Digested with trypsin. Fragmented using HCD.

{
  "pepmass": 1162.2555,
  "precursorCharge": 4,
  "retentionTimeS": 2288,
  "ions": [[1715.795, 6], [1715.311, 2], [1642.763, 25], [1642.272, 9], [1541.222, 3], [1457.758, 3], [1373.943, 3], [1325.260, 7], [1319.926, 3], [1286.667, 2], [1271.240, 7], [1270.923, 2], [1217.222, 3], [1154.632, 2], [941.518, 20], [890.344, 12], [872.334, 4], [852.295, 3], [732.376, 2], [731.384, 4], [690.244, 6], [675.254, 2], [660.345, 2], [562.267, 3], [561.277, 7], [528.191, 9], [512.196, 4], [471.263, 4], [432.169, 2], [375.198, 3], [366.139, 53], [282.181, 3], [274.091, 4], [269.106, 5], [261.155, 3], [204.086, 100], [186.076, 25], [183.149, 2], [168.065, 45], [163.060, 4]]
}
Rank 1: unassigned